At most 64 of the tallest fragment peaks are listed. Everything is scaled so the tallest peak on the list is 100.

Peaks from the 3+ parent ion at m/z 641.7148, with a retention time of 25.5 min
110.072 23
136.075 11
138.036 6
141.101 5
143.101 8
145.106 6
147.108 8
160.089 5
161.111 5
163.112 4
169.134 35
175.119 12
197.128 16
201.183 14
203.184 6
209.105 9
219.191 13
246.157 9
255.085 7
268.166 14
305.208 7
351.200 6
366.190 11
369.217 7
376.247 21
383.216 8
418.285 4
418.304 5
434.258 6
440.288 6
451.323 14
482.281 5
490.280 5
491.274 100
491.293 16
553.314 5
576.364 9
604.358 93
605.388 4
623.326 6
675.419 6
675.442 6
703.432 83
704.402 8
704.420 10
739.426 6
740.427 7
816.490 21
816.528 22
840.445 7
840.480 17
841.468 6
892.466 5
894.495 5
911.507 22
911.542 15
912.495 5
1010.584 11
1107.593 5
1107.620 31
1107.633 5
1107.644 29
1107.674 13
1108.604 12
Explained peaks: 175.119 is y1; 246.157 is y2; 383.216 is y3; 482.281 is y4; 553.314 is y5; 739.426 is y7; 840.480 is y8; 911.507 is y9; 1010.584 is y10; 1107.633 is y11; 376.247 is b1; 491.274 is b2; 604.358 is b3; 703.432 is b4; 816.528 is b5; 366.190 is y3-NH3; 623.326 is y6-NH3; 894.495 is y9-NH3; 576.364 is a3; 169.134 is internal PV-CO; 197.128 is internal PV; 209.105 is internal HA; 268.166 is internal PVA; 369.217 is internal PVAT; 110.072 is H immonium
Possible sequences: {"[+304.2054]-ADLVIPVATVSAVHAR": 0.99}
Modifications: an iTRAQ 8-plex tag on the N-terminus; Theoretical neutral mass: 1922.1256 Da; Explained intensity: 61%; Neutral mass: 1922.123 Da; Residues whose order the peaks leave open: V10-S11

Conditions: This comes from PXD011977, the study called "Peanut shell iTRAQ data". This one is from Arachis hypogaea. The proteins underwent trypsin digestion. Spectra were acquired on TripleTOF 5600.